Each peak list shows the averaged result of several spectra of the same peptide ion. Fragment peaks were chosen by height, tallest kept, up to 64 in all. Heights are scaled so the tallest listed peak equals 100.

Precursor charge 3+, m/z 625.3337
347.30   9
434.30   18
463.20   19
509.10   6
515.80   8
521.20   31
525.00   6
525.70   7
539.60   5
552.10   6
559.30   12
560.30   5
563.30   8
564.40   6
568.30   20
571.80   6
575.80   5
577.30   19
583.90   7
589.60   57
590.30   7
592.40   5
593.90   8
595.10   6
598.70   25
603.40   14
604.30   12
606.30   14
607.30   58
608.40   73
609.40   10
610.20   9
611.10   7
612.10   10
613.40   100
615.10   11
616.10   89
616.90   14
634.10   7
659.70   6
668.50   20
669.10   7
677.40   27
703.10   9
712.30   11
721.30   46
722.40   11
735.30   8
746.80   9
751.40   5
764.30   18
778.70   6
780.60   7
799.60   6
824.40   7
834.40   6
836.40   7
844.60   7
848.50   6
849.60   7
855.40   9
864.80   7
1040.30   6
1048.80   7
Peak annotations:
m/z 347.30: y3 +SLK
m/z 434.30: y4 +S
m/z 521.20: y5 +S
m/z 608.40: y6 +S
m/z 721.30: y7 +L
m/z 834.40: y8 +L
m/z 525.70: y10^2 +TD
m/z 824.40: b8
m/z 463.20: b9^2 +T
m/z 577.30: b11^2 +DL
m/z 634.10: b12^2 +L
m/z 677.40: b13^2 +S
m/z 764.30: b15^2 +SS
m/z 590.30: y6-H2O
m/z 735.30: b7-H2O
m/z 568.30: b11-H2O^2
m/z 668.50: b13-H2O^2
m/z 855.40: b17-H2O^2
m/z 609.40: y6 iso1
m/z 722.40: y7 iso1
ID: LHSLTSNATDLLSSSSLK, probability 0.99
Mods: none
Elemental formula: C79H136N22O30
Intensity explained: 37%
Bonds covered: 8 of 17
Protein: Coiled-coil quantitatively-enriched protein 1 (ccq1, Q10432)
Residues: 474-491
Residues the ladder does not order: L1-A8, S16-K18

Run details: The sample analysed here came from Schizosaccharomyces pombe. Fragmented using CID. Low-resolution MS/MS; allow 0.5 m/z on fragment masses.